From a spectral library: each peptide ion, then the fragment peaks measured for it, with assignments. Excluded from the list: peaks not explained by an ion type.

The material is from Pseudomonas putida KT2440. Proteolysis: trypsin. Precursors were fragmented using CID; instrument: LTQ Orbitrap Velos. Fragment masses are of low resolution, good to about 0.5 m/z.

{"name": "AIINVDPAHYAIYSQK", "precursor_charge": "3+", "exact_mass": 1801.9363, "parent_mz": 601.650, "peakList": {"185.14": [0.02, "b2"],"505.45": [0.04, "y8(2+)"],"511.38": [0.03, "b5"],"525.39": [0.04, "y4"],"540.49": [0.28, "y14(3+) or y9(2+)"],"574.45": [0.08, "b11-18(2+)"],"575.10": [0.62, "b11-17(2+)"],"638.40": [0.03, "y5"],"647.02": [0.27, "y11(2+)"],"696.57": [0.25, "y12(2+)"],"753.59": [0.60, "y13(2+)"],"810.13": [1.00, "y14(2+)"],"872.41": [0.03, "y7"]}}
Confidence: near certain

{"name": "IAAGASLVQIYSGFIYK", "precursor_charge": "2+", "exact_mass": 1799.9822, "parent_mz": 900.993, "peakList": {"423.27": [0.08, "y3"],"566.17": [0.14, "b7-18"],"570.33": [0.22, "y4"],"627.32": [0.31, "y5"],"628.38": [0.09, "y5 13C"],"683.40": [0.13, "b8"],"714.39": [0.36, "y6"],"715.44": [0.13, "y6 13C"],"811.44": [0.17, "b9"],"877.41": [0.27, "y7"],"906.50": [0.08, "b10-18"],"924.50": [0.17, "b10"],"990.45": [0.41, "y8"],"991.48": [0.17, "y8 13C"],"1087.59": [0.08, "b11"],"1101.52": [0.09, "y9-17"],"1118.53": [1.00, "y9"],"1119.52": [0.31, "y9 13C"],"1156.63": [0.08, "b12-18"],"1217.66": [0.72, "y10"],"1218.69": [0.30, "y10 13C"],"1330.78": [0.17, "y11"],"1331.79": [0.11, "y11 13C"],"1417.75": [0.08, "y12"]}}
Confidence: near certain

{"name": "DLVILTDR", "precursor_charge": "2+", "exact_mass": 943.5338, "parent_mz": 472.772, "peakList": {"201.16": [0.19, "a2"],"229.17": [0.29, "b2"],"290.28": [0.04, "y2"],"328.33": [0.42, "b3"],"358.93": [0.17, "y6(2+)"],"391.27": [0.25, "y3"],"413.32": [0.04, "a4"],"441.35": [0.25, "b4"],"442.39": [0.04, "b4 13C"],"504.30": [0.55, "y4"],"505.34": [0.04, "y4 13C"],"536.38": [0.03, "b5-18"],"554.35": [0.17, "b5"],"599.36": [0.03, "y5-18"],"617.36": [1.00, "y5"],"618.33": [0.10, "y5 13C"],"655.32": [0.05, "b6"],"716.45": [0.38, "y6"],"717.45": [0.05, "y6 13C"]}}
Confidence: near certain

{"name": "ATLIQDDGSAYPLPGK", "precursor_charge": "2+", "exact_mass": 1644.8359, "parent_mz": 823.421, "peakList": {"301.39": [0.76, "y3"],"511.33": [1.00, "y5"],"512.32": [0.25, "y5 13C"],"674.54": [0.62, "y6"],"680.97": [0.37, "y13(2+)"],"745.46": [0.28, "y7"],"757.25": [0.16, "b7"],"788.25": [0.50, "y15(2+)"],"889.57": [0.17, "y9"],"954.45": [0.18, "b10-18"],"972.38": [0.19, "b10"],"1004.69": [0.31, "y10"],"1005.65": [0.18, "y10 13C"],"1117.54": [0.46, "b11-18"],"1119.52": [0.61, "y11"],"1120.53": [0.28, "y11 13C"],"1135.48": [0.70, "b11"],"1136.57": [0.25, "b11 13C"],"1230.63": [0.22, "y12-17"],"1247.64": [0.49, "y12"],"1248.55": [0.27, "y12 13C"],"1327.74": [0.19, "b13-18"],"1345.71": [0.75, "b13"],"1346.70": [0.36, "b13 13C"]}}
Confidence: near certain

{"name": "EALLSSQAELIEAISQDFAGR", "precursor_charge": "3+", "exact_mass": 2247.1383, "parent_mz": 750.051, "peakList": {"303.26": [0.17, "y3"],"450.30": [0.24, "y4"],"565.27": [0.50, "y5"],"566.26": [0.17, "y5 13C"],"578.44": [0.28, "b11(2+)"],"642.99": [0.58, "b12(2+)"],"669.57": [0.29, "b13-18(2+)"],"678.58": [1.00, "b13(2+)"],"693.38": [0.79, "y6"],"694.39": [0.18, "y6 13C"],"778.43": [0.20, "b15(2+)"],"780.42": [0.94, "y7"],"781.39": [0.37, "y7 13C"],"868.19": [0.25, "y16(2+)"],"893.46": [0.38, "y8"],"911.44": [0.33, "y17(2+)"],"929.43": [0.20, "b9"],"964.52": [0.20, "y9"],"968.22": [0.16, "y18(2+)"],"973.68": [0.25, "b18(2+)"],"1009.20": [0.58, "b19(2+)"],"1042.48": [0.32, "b10"],"1155.62": [0.29, "b11"],"1355.65": [0.22, "b13"]}}
Confidence: near certain